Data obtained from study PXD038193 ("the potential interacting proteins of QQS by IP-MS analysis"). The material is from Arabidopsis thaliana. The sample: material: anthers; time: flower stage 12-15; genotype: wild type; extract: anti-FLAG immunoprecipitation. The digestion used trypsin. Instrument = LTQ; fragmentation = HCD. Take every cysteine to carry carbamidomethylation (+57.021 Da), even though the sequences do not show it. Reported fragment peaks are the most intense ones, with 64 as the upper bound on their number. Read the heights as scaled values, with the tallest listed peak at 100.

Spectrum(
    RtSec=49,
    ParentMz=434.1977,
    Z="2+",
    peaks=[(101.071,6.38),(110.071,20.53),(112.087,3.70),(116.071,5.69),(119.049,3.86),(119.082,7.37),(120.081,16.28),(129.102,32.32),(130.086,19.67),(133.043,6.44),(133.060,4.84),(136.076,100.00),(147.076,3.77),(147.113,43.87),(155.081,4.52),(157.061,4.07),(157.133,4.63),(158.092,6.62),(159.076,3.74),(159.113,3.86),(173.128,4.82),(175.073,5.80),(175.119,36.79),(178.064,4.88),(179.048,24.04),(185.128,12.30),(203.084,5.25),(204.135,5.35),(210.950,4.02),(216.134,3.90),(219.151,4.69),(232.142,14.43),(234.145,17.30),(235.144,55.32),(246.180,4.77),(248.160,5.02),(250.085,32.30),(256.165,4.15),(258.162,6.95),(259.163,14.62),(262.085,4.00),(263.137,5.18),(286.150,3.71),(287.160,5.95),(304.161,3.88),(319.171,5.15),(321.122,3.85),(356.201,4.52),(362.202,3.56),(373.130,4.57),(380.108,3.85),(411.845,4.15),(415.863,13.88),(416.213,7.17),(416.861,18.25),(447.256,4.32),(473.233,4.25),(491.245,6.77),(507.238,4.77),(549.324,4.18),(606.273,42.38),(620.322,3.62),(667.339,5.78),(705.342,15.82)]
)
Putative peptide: TCVSDASK
Estimated probability: 90%
PTMs: only the fixed ones
Theoretical neutral mass: 866.3804 Da
Error: +0.5 ppm
Explained intensity: 18%
Bond coverage: 4 of 7
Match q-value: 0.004
Measured neutral mass: 866.381 Da
Residues the ladder does not order: T1-C2, S4-A6
Ion assignments: {"129.102": "y1-H2O", "130.086": "y1-NH3", "133.043": "imm C(cam)", "147.113": "y1", "216.134": "y2-H2O", "234.145": "y2", "262.085": "b2", "507.238": "y5"}